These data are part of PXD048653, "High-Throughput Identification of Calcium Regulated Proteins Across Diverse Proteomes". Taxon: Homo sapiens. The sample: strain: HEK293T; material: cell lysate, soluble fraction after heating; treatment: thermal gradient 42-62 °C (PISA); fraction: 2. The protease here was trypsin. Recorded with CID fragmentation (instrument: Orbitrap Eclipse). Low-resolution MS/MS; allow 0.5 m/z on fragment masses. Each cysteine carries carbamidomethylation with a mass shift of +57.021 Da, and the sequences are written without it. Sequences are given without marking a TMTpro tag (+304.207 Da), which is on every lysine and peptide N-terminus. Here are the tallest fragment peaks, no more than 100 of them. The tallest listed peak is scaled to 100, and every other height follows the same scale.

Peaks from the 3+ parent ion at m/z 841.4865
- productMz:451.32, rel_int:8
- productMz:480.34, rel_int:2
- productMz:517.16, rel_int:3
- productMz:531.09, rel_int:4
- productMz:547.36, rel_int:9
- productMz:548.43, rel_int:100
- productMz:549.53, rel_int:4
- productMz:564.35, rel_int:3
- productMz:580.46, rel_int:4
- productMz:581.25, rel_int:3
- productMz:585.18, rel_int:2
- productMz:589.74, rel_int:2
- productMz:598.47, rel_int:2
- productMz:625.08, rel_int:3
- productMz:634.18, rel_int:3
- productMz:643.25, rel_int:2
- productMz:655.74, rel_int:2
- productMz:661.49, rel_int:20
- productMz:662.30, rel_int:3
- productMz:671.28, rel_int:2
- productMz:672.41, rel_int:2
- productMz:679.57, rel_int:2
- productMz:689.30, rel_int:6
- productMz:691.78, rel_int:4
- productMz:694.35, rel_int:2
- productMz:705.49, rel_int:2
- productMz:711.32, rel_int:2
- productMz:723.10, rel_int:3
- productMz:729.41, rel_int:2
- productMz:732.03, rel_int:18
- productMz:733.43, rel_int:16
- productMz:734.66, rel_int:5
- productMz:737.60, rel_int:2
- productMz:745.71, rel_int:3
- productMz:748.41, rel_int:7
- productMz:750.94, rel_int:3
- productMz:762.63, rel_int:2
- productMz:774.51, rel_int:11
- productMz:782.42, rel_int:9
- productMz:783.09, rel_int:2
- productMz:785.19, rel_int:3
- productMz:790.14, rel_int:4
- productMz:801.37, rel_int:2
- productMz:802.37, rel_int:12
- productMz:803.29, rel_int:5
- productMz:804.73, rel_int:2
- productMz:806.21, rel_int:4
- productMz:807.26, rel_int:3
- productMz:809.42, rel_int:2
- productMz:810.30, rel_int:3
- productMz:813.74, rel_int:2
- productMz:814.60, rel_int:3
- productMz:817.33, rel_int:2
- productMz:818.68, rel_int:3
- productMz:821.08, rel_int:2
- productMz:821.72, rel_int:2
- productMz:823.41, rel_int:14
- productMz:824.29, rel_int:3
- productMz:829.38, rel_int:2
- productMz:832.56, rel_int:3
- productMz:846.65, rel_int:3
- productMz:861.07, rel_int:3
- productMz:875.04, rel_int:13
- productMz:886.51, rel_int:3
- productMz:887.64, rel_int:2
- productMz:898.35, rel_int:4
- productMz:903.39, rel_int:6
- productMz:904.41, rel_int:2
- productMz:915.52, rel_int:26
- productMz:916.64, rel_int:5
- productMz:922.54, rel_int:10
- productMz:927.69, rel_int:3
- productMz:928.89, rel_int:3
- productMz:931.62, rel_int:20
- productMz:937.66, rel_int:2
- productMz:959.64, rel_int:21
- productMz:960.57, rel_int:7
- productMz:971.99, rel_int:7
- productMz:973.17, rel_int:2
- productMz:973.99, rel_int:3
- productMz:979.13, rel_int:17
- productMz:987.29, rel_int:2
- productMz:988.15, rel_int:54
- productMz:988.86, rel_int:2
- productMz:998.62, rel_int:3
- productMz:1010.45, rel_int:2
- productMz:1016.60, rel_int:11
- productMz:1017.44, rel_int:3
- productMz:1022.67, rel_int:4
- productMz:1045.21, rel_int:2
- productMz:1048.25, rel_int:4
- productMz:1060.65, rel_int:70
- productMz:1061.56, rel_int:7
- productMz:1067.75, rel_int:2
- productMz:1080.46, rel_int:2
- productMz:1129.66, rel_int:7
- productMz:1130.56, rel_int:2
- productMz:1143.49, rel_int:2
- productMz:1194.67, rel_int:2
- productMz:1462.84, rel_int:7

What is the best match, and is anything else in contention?
SANGVILTPGNTDGFLLPK (prob. 99%)

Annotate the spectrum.
451.32 (y1); 547.36 (y7(2+)); 548.43 (y2); 549.53 (y2+i); 661.49 (y3); 662.30 (y3+i); 732.03 (y11(2+)); 733.43 (b5); 774.51 (y4); 782.42 (y12(2+)); 846.65 (b6); 875.04 (b15(2+)); 922.54 (b16-18(2+)); 931.62 (b16(2+) or a7); 959.64 (b7); 960.57 (b7+i); 979.13 (b17-18(2+)); 988.15 (b17(2+)); 1060.65 (b8); 1061.56 (b8+i); 1194.67 (y8); 1462.84 (y11)